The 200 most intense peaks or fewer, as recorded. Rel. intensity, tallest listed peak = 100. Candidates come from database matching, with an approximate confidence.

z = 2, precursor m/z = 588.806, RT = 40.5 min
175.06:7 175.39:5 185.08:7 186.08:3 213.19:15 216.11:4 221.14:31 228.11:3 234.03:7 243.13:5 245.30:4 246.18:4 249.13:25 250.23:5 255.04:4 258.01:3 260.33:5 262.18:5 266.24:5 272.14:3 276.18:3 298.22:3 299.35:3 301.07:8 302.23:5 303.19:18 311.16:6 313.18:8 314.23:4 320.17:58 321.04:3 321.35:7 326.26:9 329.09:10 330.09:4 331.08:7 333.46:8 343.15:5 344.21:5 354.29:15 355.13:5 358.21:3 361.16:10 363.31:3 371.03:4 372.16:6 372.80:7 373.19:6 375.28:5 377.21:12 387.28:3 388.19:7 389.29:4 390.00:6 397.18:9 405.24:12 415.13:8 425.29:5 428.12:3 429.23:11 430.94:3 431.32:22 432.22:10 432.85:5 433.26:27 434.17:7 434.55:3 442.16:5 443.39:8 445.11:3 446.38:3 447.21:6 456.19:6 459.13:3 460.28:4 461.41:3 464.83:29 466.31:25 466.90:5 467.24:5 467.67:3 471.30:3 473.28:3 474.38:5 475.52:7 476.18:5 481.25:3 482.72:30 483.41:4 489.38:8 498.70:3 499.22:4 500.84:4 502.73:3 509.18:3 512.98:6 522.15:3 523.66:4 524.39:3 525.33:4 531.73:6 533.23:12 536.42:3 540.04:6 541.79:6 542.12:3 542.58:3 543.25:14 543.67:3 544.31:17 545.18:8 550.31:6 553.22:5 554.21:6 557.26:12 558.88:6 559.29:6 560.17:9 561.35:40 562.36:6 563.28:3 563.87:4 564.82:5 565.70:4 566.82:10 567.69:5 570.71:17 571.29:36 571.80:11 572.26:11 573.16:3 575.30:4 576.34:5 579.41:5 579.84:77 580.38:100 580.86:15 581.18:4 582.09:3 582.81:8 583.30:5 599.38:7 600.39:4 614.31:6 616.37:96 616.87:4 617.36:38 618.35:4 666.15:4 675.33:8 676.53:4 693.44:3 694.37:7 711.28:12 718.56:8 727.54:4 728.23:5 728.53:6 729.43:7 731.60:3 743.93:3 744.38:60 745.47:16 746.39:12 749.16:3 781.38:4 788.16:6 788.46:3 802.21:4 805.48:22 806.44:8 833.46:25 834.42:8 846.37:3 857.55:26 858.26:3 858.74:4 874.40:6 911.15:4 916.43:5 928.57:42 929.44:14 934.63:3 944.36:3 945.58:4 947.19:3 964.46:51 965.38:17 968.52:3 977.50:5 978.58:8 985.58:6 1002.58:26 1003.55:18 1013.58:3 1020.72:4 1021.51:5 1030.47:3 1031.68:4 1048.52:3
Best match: TFALQGQQQR (99%)
Theoretical neutral mass: 1175.6047 Da
Intensity explained: 37%
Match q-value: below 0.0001
Protein: Uncharacterized protein (AB1Y20_007675, A0AB34IW25)
Position in protein: 1285-1294
Taxon: Prymnesium parvum
Precursor neutral mass: 1175.597 Da
Residues the ladder does not order: T1-F2
Fragment assignments:
* 616.37 = y5
* 579.84 = p-18(2+)
* 744.38 = y6
* 320.17 = b3
* 928.57 = y8
* 561.35 = b5
* 221.14 = a2
* 464.83 = y8(2+)
* 433.26 = b4
* 1002.58 = b9
* 857.55 = y7
* 249.13 = b2
* 431.32 = y3
* 303.19 = y2
* 1003.55 = b9+i
* 544.31 = b5-17
* 745.47 = y6+i
* 543.25 = b5-18
* 929.44 = y8+i
* 405.24 = a4
* 429.23 = y7(2+)
* 545.18 = b5-17+i
* 729.43 = b7-17
* 434.17 = b4+i
* 559.29 = y4
* 562.36 = b5+i

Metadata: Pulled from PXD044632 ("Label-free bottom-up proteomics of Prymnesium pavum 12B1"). Source species: Prymnesium parvum. Sample conditions: strain: 12B1; material: lyophilized cell pellet; extract: tryptic peptides (urea/SDS lysate). The protease used was trypsin. Instrument and fragmentation method: Orbitrap Fusion, CID. Fragments were measured at unit resolution, so match them within 0.5 m/z.